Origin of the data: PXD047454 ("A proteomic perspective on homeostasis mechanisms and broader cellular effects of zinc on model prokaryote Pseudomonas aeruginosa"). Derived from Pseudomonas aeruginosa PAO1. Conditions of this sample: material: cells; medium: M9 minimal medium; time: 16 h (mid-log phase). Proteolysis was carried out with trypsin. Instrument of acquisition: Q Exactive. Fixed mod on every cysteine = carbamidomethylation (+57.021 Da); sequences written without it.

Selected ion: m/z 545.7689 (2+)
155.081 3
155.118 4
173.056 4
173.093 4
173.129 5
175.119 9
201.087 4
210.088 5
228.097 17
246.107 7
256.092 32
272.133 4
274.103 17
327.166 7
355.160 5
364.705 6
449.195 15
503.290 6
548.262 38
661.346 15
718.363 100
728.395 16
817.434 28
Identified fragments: 173.056 b2 | 175.119 y1 | 246.107 a3 | 256.092 b3-H2O | 272.133 y2-NH3 | 274.103 b3 | 355.160 b4-H2O | 449.195 y3 | 548.262 y4 | 661.346 y5 | 718.363 y6 | 817.434 y7
Peptide call: DGTVGIVCNR [0.99]
Modified residues: only the fixed ones
Molecular formula: C43H75N15O16S
Calculated monoisotopic mass: 1089.5237 Da
Backbone bonds with an ion: 7 of 9
From protein: Probable aldehyde dehydrogenase (PA2378, Q9I1A1)
Species: Pseudomonas aeruginosa
Measured neutral mass: 1089.523 Da
Order taken from the database: D1-G2, C8-N9